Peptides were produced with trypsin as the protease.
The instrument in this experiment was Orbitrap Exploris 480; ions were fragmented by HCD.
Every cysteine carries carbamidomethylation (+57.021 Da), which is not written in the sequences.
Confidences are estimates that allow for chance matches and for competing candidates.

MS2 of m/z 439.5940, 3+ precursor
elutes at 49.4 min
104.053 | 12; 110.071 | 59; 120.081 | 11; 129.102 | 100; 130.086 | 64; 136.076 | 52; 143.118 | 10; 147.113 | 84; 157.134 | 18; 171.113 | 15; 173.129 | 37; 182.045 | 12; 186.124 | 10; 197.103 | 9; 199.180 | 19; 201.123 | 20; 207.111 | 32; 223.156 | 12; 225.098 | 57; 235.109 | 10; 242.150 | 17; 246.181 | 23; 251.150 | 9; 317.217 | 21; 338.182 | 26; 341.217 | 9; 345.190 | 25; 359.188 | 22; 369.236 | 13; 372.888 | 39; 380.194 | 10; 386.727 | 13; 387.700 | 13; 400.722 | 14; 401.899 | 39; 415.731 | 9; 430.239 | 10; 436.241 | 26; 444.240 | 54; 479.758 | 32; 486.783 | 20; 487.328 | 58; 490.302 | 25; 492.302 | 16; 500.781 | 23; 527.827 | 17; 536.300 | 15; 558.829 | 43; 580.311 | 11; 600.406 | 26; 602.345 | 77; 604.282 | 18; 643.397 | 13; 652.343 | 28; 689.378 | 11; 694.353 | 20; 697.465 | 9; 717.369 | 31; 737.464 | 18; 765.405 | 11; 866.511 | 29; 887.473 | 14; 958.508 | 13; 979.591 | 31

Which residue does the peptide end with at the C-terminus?
That is lysine (K).

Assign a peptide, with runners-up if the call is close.
ISHIEHLGIAVK - near certain

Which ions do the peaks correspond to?
110.071 (imm H); 129.102 (y1-H2O+); 130.086 (y1-NH3+); 143.118 (internal-LG-CO); 147.113 (y1+); 171.113 (internal-LG); 173.129 (a2+); 197.103 (internal-SH-CO); 201.123 (b2+); 223.156 (internal-HI-CO); 225.098 (internal-SH); 242.150 (internal-GIA); 246.181 (y2+); 251.150 (internal-HI); 317.217 (y3+); 338.182 (b3+); 341.217 (internal-GIAV); 359.188 (b6++); 369.236 (y7++); 372.888 (y10+++); 380.194 (internal-HIE); 401.899 (y11+++); 415.731 (b7++); 444.240 (b8++); 487.328 (y5+); 490.302 (y9++); 500.781 (b9++); 536.300 (b10++); 558.829 (y10++); 580.311 (b5+); 600.406 (y6+); 602.345 (y11++); 717.369 (b6+); 737.464 (y7+); 866.511 (y8+); 887.473 (b8+); 979.591 (y9+)